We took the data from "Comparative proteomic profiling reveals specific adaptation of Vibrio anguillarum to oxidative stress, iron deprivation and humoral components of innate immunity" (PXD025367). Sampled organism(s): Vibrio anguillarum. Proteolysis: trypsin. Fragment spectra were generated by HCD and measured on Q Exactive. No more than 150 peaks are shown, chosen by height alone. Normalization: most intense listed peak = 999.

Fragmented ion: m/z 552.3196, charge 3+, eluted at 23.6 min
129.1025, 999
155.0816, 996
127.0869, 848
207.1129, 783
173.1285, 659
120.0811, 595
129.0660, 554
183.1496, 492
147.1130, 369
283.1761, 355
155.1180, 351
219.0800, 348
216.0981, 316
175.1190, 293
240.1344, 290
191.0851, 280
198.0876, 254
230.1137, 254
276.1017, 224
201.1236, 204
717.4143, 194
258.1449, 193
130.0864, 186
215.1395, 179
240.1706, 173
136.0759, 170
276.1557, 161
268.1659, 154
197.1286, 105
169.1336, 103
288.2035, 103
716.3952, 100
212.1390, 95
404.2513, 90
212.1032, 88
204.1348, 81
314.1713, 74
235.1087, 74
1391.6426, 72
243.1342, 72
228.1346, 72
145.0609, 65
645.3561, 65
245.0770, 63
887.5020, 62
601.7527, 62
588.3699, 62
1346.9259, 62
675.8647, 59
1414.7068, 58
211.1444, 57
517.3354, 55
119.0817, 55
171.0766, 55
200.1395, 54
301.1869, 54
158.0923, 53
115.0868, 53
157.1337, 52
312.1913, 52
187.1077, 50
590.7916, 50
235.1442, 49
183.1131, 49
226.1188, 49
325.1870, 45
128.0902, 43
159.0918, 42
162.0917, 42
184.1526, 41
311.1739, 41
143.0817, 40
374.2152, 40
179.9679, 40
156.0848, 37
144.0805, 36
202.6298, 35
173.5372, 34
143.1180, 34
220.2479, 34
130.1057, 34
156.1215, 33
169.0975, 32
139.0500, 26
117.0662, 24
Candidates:
#1 AGSIGPITQIEALKEK (confident, 99%)
Chemical formula: C73H127N19O24 | Monoisotopic mass: 1653.9301 Da | Error: +4.1 ppm | Intensity explained: 25% | Backbone bonds with an ion: 8 of 15 | Protein: Aconitate hydratase B (acnB, A0AAW4BFE4) | Measured neutral mass: 1653.937 Da | Order taken from the database: A1-G2, I4-I10
Assignments: 129.0660: b2; 129.1025: y1-H2O; 130.0864: y1-NH3; 130.1057: y1-H2O 13C; 147.1130: y1; 198.0876: b3-H2O; 202.6298: y3++; 216.0981: b3; 258.1449: y2-H2O; 276.1557: y2; 311.1739: b4-H2O; 404.2513: y3; 517.3354: y4; 588.3699: y5; 717.4143: y6